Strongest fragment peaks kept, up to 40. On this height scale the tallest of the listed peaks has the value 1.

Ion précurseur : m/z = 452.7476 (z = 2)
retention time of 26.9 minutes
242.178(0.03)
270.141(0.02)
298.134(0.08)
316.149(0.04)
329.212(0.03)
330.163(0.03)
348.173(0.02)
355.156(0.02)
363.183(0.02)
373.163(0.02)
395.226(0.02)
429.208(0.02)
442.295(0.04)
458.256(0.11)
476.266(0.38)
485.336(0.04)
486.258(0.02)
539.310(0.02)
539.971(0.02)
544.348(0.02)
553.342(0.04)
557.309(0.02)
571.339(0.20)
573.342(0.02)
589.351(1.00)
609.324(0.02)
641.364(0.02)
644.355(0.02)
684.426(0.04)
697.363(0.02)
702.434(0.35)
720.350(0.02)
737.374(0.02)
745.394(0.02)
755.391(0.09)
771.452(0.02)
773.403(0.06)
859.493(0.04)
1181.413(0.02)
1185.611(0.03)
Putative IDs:
1. DSILKSEL (secure)
Elemental formula: C39H69N9O15; Calculated monoisotopic mass: 903.4913 Da; Precursor mass error: -11.8 ppm; Explained intensity: 84%; Bond coverage: 6 of 7; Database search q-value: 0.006; Measured neutral mass: 903.481 Da
Annotation: b(3)-H2O 298.134; b(3) 316.149; int LKS 329.212; y(3)-H2O 330.163; y(3) 348.173; int SILK 442.295; y(4)-H2O 458.256; y(4) 476.266; b(5)-H2O 539.310; y(5)-H2O 571.339; y(5) 589.351; b(6) 644.355; y(6)-H2O 684.426; y(6) 702.434; a(7) 745.394; b(7)-H2O 755.391; y(7)-H2O 771.452; b(7) 773.403

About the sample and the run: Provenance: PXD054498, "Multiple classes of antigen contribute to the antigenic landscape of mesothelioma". The sample under study is from Homo sapiens. The sample: material: pleural effusion cells; clinical group: epithelioid malignant pleural mesothelioma; extract: HLA class I peptides (W6/32 immunoprecipitation). Was there a digestion step? No, the peptides were measured without protease treatment. Instrument = Bruker Daltonics timsTOF series.